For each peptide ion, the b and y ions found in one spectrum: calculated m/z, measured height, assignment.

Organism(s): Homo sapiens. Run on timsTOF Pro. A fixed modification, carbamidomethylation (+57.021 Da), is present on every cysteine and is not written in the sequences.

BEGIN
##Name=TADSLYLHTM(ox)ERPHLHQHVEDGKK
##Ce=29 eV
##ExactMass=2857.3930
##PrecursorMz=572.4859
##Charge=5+
288.1190(638) "b3"
447.2562(862) "y4"
576.2988(479) "y5"
664.3469(1000) "y11 2+"
675.3672(564) "y6"
812.4261(298) "y7"
1077.5436(532) "y9"
1206.5793(511) "b20 2+"
END

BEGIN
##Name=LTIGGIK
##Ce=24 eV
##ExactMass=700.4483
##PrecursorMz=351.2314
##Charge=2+
215.1390(772) "b2"
328.2231(1000) "b3"
374.2398(848) "y4"
442.2660(902) "b5"
487.3239(630) "y5"
588.3715(500) "y6"
END

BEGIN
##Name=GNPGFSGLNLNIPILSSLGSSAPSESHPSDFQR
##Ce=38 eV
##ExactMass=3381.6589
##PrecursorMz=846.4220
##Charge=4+
450.2459(283) "y3"
473.2143(1000) "b5"
560.2463(553) "b6"
595.2653(346) "y10 2+"
652.3049(742) "y5"
679.3102(591) "y12 2+"
722.8262(132) "y13 2+"
730.3519(390) "b8"
749.3577(453) "y6"
766.3422(943) "y14 2+"
794.8530(736) "y15 2+"
851.3950(459) "y16 2+"
938.4270(528) "y18 2+"
957.4789(126) "b10"
994.9691(264) "y19 2+"
1071.5217(698) "b11"
1184.6058(371) "b12"
1286.5760(264) "y11"
END

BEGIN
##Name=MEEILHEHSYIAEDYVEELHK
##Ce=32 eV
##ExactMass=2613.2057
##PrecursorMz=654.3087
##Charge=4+
261.0904(401) "b2"
284.1717(463) "y2"
377.7083(627) "y6 2+"
390.1329(124) "b3"
397.2558(825) "y3"
503.2170(378) "b4"
510.2344(458) "b8 2+"
526.2984(554) "y4"
553.7504(373) "b9 2+"
616.3011(305) "b5"
635.2820(299) "b10 2+"
655.3409(1000) "y5"
691.8241(384) "b11 2+"
727.3427(627) "b12 2+"
753.3600(294) "b6"
754.4094(136) "y6"
791.8640(734) "b13 2+"
798.3831(305) "y13 2+"
849.3774(622) "b14 2+"
917.4727(169) "y7"
930.9091(390) "b15 2+"
999.9633(514) "y16 2+"
1032.4996(412) "y8"
1106.4935(237) "b9"
1161.5422(390) "y9"
1232.5793(294) "y10"
1269.5569(345) "b10"
1382.6409(441) "b11"
END

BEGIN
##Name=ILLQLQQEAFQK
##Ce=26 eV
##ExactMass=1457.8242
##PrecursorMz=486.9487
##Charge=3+
227.1754(1000) "b2"
275.1714(737) "y2"
340.2595(631) "b3"
468.3181(463) "b4"
493.2769(726) "y4"
581.4021(811) "b5"
622.3195(748) "y5"
709.4607(947) "b6"
750.3781(105) "y6"
878.4366(726) "y7"
991.5208(926) "y8"
END

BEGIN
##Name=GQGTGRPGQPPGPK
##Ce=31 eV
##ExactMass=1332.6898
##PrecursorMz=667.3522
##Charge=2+
495.2926(214) "y5"
557.2791(466) "b6"
654.3318(767) "b7"
839.4119(1000) "b9"
936.4646(650) "b10"
END

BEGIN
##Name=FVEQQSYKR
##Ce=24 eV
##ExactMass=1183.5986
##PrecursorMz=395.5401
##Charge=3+
303.2139(419) "y2"
405.2169(497) "y6 2+"
466.2773(425) "y3"
469.7382(615) "y7 2+"
519.2723(732) "y8 2+"
553.3093(369) "y4"
681.3679(1000) "y5"
809.4265(497) "y6"
END

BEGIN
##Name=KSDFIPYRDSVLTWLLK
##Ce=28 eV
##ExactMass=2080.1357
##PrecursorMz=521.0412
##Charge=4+
260.1969(1000) "y2"
331.1612(493) "b3"
373.2809(688) "y3"
478.2296(740) "b4"
559.3602(624) "y4"
605.2986(344) "b10 2+"
654.8328(805) "b11 2+"
660.4079(480) "y5"
745.9219(331) "y12 2+"
761.8986(448) "b13 2+"
773.4920(227) "y6"
851.4298(65) "b7"
1209.5898(58) "b10"
END

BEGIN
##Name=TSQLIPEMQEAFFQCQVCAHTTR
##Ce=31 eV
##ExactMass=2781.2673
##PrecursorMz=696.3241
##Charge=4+
317.1456(556) "b3"
373.1741(570) "y6 2+"
377.2143(274) "y3"
430.2296(578) "b4"
514.2732(504) "y4"
543.3137(1000) "b5"
566.7529(578) "y9 2+"
585.3104(570) "y5"
704.3165(763) "y11 2+"
745.3410(393) "y6"
769.4091(467) "b7"
777.8506(763) "y12 2+"
813.3692(637) "y13 2+"
844.4094(674) "y7"
877.8905(459) "y14 2+"
900.4495(274) "b8"
941.9198(696) "y15 2+"
972.4680(467) "y8"
1007.4401(370) "y16 2+"
1260.5573(652) "y10"
END

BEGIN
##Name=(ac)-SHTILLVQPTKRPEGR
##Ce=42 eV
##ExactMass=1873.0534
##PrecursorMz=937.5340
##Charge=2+
232.1404(1000) "y2"
458.2358(582) "y4"
594.3246(565) "b5"
707.4086(631) "b6"
940.5323(279) "y8"
1393.8274(197) "y12"
END